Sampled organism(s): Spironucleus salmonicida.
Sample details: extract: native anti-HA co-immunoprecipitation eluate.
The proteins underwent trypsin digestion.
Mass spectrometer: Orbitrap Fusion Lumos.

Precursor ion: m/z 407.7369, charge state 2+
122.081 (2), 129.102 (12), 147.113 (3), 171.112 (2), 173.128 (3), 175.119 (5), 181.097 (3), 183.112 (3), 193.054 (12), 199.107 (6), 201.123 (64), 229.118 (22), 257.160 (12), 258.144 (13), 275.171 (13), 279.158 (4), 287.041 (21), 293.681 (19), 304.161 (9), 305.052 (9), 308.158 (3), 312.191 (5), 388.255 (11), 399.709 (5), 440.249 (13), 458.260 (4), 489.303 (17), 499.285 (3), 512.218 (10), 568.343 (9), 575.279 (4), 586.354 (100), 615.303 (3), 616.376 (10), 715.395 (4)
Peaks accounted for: {"y1 +K": 147.113, "y2 +Q": 275.171, "y3 +I": 388.255, "y4 +T": 489.303, "y5 +P": 586.354, "y5^2": 293.681, "y6 +E": 715.395, "b2 +VE": 229.118, "y1-18": 129.102, "y2-18": 257.160, "y2-17": 258.144, "y5-18": 568.343, "b3-18": 308.158, "a2": 201.123, "int. PT-28": 171.112, "int. PT-18": 181.097, "int. PT": 199.107, "int. PTI": 312.191, "int. PTIQ": 440.249}
Matches:
1. VEPTIQK 0.99
Modifications: none
Molecular formula: C36H63N9O12
Monoisotopic mass: 813.4596 Da
Precursor error: -0.5 ppm
Intensity explained: 75%
Source protein: Uncharacterized protein (SS50377_18550, V6LDD1)
Precursor neutral mass: 813.459 Da
Residues the ladder does not order: none